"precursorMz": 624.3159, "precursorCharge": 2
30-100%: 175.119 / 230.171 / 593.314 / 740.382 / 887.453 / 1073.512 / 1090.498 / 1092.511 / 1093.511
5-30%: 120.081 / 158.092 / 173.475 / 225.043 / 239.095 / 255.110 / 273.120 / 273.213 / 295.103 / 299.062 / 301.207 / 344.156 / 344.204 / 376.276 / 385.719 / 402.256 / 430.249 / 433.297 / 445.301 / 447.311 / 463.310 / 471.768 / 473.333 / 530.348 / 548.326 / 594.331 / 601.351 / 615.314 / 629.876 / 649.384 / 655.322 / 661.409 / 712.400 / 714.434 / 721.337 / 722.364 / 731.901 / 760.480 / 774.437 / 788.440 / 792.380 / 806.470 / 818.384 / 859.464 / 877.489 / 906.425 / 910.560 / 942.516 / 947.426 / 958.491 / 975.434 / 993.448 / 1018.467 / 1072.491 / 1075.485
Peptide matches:
  (+229.16)-AEYFFADR	almost certain
PTMs: a TMT 6/10/11-plex tag on the N-terminus
Formula: C56[13C]4H83N12[15N]O16
Mass error: -1.0 ppm
Intensity explained: 40%
Bond coverage: 7 of 7
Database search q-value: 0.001
From protein: Inositol polyphosphate multikinase (CHLRE_12g555450v5, A8IYR0)
Residues: 165-172
Observed mass: 1246.617 Da
Residues the ladder does not order: none
Peak labels: 120.081 -> immonium F, 158.092 -> y1-NH3, 175.119 -> y1, 230.171 -> cleaved tag, 273.120 -> y2-NH3, 273.213 -> a1, 301.207 -> b1, 344.156 -> y3-NH3, 402.256 -> a2, 430.249 -> b2, 593.314 -> b3, 615.314 -> parent-H2O++, 655.322 -> y5, 722.364 -> b4-H2O, 740.382 -> b4, 818.384 -> y6, 887.453 -> b5, 947.426 -> y7, 958.491 -> b6, 1073.512 -> b7

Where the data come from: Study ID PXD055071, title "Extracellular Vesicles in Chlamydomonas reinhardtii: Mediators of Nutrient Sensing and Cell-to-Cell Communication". Sample source (organism): Chlamydomonas reinhardtii. Experimental condition: material: extracellular vesicles from culture medium. Digested with trypsin. Instrument: Orbitrap Fusion, HCD.